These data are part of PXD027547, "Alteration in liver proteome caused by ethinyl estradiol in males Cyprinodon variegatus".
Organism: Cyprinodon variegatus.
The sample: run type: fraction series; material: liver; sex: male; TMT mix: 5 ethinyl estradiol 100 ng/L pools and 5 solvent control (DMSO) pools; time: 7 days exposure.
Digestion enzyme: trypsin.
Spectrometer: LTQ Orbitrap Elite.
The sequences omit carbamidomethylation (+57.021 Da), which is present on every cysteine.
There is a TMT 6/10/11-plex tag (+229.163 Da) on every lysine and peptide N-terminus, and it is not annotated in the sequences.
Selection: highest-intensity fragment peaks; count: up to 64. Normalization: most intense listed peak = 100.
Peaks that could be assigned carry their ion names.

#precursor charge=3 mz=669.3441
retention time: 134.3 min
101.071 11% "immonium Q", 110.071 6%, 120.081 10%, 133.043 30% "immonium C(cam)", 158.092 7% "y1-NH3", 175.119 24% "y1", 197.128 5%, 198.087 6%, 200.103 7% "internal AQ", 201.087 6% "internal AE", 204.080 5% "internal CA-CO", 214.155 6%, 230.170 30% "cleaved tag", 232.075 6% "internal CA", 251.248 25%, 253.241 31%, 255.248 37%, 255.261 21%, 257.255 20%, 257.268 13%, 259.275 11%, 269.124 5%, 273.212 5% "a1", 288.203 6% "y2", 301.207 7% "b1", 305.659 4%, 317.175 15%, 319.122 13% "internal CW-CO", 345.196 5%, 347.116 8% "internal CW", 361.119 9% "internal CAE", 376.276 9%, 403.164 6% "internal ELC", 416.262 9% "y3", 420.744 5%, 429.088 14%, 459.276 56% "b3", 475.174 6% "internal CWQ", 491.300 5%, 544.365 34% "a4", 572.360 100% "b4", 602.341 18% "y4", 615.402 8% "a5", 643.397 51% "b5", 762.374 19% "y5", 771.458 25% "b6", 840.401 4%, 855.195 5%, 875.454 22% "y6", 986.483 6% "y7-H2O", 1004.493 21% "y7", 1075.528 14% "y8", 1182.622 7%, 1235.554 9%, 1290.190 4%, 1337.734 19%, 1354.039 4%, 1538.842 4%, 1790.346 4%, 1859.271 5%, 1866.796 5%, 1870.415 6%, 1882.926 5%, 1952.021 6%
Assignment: ATGLAQCAELCWQLR
Assignment confidence: 0.99
Modified residues: only the fixed ones
Molecular formula: C83[13C]4H141N24[15N]O25S2
Calculated monoisotopic mass: 2005.0076 Da
Precursor error: +1.4 ppm
Explained intensity: 63%
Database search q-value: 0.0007
From protein: Sterol carrier protein 2 (A0A3Q2CYW3)
Position in protein: 351-365
Protein's organism: Cyprinodon variegatus
Termini: one end was not made by the enzyme
Order taken from the database: T2-G3